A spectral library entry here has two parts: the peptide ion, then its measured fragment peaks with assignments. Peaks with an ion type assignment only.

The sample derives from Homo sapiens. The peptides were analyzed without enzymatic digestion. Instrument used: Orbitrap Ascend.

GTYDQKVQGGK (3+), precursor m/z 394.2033
129.102 69 y1-18
130.086 17 y1-17
136.076 100 Y immonium
147.113 8 y1
159.077 8 b2
251.103 10 YD-28 internal
261.155 57 y3
279.098 14 YD internal
308.694 9 y6^2
364.208 37 y7-17^2
371.205 12 y4-18
372.188 19 y4-17
372.720 9 y7^2
388.197 10 p-18^3
389.215 14 y4
419.157 8 b4-18
488.284 43 y5
502.765 7 y9-18^2
616.379 34 y6
727.413 17 y7-17
744.439 15 y7
859.463 63 y8
1022.528 58 y9
How sure: firm

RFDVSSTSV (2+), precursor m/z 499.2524
205.118 66 y2
287.149 87 b2-17
419.201 26 b3
518.273 40 b4
605.304 65 b5
674.325 44 b6-18
692.337 47 b6
765.391 55 a7
775.374 90 b7-18
793.385 100 b7
852.419 22 a8
862.406 90 b8-18
880.418 87 b8
How sure: firm